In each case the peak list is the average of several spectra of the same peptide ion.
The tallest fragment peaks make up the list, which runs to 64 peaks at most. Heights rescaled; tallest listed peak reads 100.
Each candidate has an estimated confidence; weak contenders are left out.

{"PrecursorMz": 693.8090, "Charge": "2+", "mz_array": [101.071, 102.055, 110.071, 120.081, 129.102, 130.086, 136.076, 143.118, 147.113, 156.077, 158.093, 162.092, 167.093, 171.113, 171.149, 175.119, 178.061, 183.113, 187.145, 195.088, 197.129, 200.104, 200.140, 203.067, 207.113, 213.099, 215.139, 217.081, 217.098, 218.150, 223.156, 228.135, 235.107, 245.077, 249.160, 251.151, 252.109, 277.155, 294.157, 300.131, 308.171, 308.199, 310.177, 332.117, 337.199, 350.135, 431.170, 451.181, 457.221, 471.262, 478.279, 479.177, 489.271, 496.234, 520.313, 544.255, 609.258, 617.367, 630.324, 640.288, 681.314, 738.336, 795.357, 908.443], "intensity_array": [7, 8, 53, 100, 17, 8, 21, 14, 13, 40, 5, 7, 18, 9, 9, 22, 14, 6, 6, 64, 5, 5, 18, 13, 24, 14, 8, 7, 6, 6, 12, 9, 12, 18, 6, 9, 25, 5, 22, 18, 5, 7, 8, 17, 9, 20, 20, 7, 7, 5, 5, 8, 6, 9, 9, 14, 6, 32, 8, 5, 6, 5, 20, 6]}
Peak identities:
  102.055 Imm-E
  110.071 Imm-H
  120.081 Imm-F
  143.118 int(IG-CO)
  156.077 y1
  171.113 int(IG)
  195.088 y2-H2O
  203.067 int(SD)
  207.113 a2
  213.099 y2
  217.081 int(DE-CO)
  217.098 b2-H2O
  223.156 int(HL-CO)
  228.135 int(IGG)
  235.107 b2
  245.077 int(DE)
  251.151 int(HL)
  252.109 int(GGH)
  300.131 y3
  308.171 int(GHL)
  350.135 b3
  431.170 y4
  451.181 a4
  479.177 b4
  544.255 y5
  681.314 y6
  738.336 y7
  795.357 y8
  908.443 y9
Candidate: FSDEIGGHLMSGH (99%)
Modified residues: none; Share of listed intensity explained: 61%; Organism: Escherichia coli; Order not fixed by the main ion series: F1-S2

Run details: The origin of the sample is Escherichia coli. The peptide ions were fragmented by HCD.